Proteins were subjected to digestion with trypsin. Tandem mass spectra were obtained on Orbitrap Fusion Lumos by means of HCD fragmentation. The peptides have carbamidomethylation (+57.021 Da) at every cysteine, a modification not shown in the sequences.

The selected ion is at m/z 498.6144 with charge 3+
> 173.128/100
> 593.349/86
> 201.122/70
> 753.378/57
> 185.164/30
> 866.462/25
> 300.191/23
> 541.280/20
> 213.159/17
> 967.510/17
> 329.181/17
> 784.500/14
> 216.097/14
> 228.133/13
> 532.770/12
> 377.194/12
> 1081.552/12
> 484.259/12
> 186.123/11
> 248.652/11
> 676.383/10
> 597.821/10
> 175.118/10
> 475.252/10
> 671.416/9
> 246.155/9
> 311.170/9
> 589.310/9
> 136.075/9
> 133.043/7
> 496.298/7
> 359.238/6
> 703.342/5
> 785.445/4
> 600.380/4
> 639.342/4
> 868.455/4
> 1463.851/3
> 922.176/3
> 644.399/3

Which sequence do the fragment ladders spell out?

The precursor has m/z 498.6144 and charge 3+, which gives a neutral mass of 1492.821 Da.

Starting from water plus a proton (19.018), the y series reads from the C-terminus:
y1 175.118: +156.100 = R
y2 246.155: +71.037 = A
y3 359.238: +113.083 = L/I
y4 496.298: +137.060 = H
y5 593.349: +97.051 = P
y6 753.378: +160.029 = C(+57.02)
y7 866.462: +113.084 = L/I
y8 967.510: +101.048 = T
y9 1081.552: +114.042 = N
Last y ion to MH+: 412.28 = an unresolved gap

b ladder from the N-terminus, baseline proton = 1.007:
b2 201.122: +200.115 = maybe L/I + S, or T + V; order not shown
b3 300.191: +99.069 = V

From b 300.191, y 1081.552 and the neutral mass: 113.09 = L/I

So far the sequence reads [200.115]VLNTLCPHLAR, with masses in place of the unread parts. Each L may be isoleucine.

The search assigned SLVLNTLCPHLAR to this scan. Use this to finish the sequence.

SL weighs 200.116, for the gap of 200.115.
Whole peptide: calculated 1492.818 Da, measured 1492.821.

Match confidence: firm, 99%
Explained peaks: 133.043 -> C(cam) immonium, 173.128 -> a2, 175.118 -> y1, 185.164 -> int(LV-CO), 201.122 -> b2, 213.159 -> int(LV), 216.097 -> int(NT), 228.133 -> int(LN), 246.155 -> y2, 248.652 -> y4²⁺, 300.191 -> b3, 311.170 -> int(LNT-H2O), 329.181 -> int(LNT), 359.238 -> y3, 377.194 -> y6²⁺, 475.252 -> y8-H2O²⁺, 484.259 -> y8²⁺, 496.298 -> y4, 532.770 -> y9-NH3²⁺, 541.280 -> y9²⁺, 589.310 -> y10-NH3²⁺, 593.349 -> y5, 597.821 -> y10²⁺, 753.378 -> y6, 866.462 -> y7, 967.510 -> y8, 1081.552 -> y9